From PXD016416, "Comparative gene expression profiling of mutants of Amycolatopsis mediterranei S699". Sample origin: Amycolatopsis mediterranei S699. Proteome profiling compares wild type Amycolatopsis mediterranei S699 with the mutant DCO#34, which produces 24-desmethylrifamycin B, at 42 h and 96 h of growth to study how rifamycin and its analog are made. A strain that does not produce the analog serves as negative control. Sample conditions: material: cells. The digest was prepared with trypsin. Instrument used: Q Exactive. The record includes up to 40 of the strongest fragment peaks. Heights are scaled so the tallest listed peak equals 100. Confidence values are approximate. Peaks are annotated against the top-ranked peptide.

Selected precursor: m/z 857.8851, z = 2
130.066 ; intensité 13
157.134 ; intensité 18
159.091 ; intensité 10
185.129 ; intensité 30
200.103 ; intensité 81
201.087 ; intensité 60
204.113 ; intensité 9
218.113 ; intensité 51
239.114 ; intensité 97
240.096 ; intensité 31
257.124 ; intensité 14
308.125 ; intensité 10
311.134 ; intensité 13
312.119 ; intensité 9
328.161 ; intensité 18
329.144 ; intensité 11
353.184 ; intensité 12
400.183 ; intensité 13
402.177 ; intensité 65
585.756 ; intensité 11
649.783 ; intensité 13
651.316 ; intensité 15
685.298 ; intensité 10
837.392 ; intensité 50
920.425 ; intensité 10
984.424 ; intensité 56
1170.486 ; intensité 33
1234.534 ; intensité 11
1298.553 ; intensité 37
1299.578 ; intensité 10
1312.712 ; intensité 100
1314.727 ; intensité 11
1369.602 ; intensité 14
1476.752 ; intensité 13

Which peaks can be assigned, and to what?
m/z 218.113: y2
m/z 185.129: b2
m/z 651.316: b6
m/z 837.392: b7
m/z 984.424: b8
m/z 1170.486: b9
m/z 585.756: b9²⁺
m/z 1298.553: b10
m/z 649.783: b10²⁺
m/z 1369.602: b11
m/z 685.298: b11²⁺
m/z 200.103: y2-H2O
m/z 201.087: y2-NH3
m/z 328.161: y3-H2O
m/z 329.144: y3-NH3
m/z 400.183: y4-NH3
m/z 920.425: b8-CH4SO
m/z 157.134: a2
m/z 257.124: int(QQ)
m/z 159.091: Imm-W

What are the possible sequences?
ALEEAHWM(ox)WQAQQA (confidence 99%)

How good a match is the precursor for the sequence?
A theoretical m/z of 857.8857 puts the error at -0.8 ppm.

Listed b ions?
b2, b6, b7, b8, b9, b10 and b11.

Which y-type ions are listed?
y2.

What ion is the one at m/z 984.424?
It is b8 at m/z 984.424: the first 8 residues (ALEEAHWM), charge 1+.